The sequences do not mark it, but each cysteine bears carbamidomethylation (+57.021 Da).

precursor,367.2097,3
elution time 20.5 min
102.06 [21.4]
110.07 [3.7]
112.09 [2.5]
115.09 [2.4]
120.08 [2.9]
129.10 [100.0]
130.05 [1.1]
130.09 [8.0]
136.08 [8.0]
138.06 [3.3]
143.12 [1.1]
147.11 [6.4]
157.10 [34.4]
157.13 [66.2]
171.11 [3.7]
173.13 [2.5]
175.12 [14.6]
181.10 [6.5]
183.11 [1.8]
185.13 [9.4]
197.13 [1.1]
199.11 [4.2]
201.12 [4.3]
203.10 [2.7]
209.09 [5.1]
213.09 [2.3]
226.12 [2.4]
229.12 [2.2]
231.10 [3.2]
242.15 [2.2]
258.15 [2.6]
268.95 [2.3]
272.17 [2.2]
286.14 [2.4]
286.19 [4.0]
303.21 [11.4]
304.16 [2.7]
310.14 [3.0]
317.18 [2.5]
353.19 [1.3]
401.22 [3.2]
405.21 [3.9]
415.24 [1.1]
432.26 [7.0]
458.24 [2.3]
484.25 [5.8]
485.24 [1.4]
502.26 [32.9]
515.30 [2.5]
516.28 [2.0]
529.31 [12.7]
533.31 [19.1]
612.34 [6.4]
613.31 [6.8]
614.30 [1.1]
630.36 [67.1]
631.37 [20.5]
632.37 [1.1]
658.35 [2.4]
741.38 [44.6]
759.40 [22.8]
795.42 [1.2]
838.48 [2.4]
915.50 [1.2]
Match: ALGVEPTERK
Match confidence: very strong
Formula: C47H82N14O16 | Theoretical neutral mass: 1098.6033 Da | Precursor error: +3.6 ppm | Share of listed intensity explained: 75% | Cleavages seen: 8 of 9 | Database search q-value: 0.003 | From protein: Microcystin LR degradation protein MlrC (HMPREF9195_01394, A0AA87NPS9) | Location: 425-434
Labelled peaks:
102.06	E immonium
112.09	R-NH3 immonium
129.10	y1-H2O
130.09	y1-NH3
143.12	internal LG-CO
147.11	y1
157.10	internal GV
157.13	a2
171.11	internal LG
181.10	internal PT-H2O
185.13	b2
199.11	internal PT
201.12	internal VE-CO
203.10	internal TE-CO
213.09	internal TE-H2O
229.12	internal VE
231.10	internal TE
242.15	b3
286.19	y2-NH3
303.21	y2
415.24	y3-NH3
432.26	y3
484.25	internal PTER
515.30	y4-H2O
516.28	y4-NH3
533.31	y4
612.34	y5-H2O
630.36	y5
741.38	y6-H2O
759.40	y6
915.50	y8

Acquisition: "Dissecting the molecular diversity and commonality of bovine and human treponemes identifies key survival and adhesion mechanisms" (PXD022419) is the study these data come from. Recorded for this sample: material: cell pellet. Cleaved with trypsin. Tandem mass spectra were obtained on Q Exactive.